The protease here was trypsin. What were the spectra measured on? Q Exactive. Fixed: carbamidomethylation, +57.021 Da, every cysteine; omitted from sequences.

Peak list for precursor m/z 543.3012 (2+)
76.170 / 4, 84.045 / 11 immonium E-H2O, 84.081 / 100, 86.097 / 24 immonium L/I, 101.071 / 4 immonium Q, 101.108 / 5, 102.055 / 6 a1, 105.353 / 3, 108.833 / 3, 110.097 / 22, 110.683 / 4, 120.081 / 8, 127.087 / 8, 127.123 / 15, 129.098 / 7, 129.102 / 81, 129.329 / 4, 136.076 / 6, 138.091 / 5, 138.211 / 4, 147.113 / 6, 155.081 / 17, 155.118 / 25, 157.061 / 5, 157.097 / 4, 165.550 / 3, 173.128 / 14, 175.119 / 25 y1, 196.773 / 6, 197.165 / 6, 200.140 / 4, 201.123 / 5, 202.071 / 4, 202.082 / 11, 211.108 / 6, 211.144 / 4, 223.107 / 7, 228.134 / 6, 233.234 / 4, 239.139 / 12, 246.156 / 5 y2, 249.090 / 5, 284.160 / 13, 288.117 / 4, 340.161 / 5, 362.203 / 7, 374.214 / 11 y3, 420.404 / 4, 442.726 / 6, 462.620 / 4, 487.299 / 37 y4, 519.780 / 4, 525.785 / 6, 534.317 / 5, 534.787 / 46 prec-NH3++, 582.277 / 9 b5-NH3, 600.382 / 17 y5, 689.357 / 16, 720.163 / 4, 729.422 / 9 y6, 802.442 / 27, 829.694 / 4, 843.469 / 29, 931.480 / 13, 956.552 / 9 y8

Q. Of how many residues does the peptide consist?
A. 9 residues long.

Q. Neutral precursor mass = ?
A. Neutral mass = 2 × (m/z − 1.00728) = 1084.588 Da.

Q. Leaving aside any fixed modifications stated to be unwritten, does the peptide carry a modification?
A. No modification to report.

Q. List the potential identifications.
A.
- EQVELLQAR (90%)
- EVQELLQAR (10%)